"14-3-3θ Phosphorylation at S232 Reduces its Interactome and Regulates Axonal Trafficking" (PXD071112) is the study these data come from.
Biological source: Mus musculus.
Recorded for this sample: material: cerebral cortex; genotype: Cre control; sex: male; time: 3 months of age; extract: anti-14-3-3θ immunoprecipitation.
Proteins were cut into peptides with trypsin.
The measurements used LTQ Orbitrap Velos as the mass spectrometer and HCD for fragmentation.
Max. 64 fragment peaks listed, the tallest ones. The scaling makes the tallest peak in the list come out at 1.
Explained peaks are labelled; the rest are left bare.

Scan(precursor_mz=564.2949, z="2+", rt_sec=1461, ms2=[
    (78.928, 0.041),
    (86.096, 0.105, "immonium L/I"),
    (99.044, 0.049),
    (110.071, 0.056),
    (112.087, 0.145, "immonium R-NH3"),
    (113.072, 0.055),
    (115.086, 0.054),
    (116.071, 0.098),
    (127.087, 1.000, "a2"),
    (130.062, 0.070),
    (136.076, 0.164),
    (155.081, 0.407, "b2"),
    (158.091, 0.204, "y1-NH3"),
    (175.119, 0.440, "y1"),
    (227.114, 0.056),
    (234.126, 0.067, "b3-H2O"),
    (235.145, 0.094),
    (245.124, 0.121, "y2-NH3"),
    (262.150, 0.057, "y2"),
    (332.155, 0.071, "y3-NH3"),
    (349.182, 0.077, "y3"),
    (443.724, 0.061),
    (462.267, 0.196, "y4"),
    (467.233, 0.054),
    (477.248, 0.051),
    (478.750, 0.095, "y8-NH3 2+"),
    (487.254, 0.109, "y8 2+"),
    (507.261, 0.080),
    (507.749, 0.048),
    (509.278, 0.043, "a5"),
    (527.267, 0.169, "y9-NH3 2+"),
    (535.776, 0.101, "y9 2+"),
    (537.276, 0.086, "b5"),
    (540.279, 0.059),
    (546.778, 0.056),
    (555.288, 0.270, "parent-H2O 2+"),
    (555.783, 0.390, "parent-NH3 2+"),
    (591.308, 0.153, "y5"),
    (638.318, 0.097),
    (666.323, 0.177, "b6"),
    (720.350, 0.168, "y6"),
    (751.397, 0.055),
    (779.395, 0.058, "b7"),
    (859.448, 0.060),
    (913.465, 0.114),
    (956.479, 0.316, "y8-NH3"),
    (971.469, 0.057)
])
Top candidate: GPPREELSSR
Certainty: confident
Elemental formula: C46H78N16O17
Calculated mass: 1126.5731 Da
Intensity explained: 77%
Backbone bonds with an ion: 8 of 9
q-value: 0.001
Observed mass: 1126.575 Da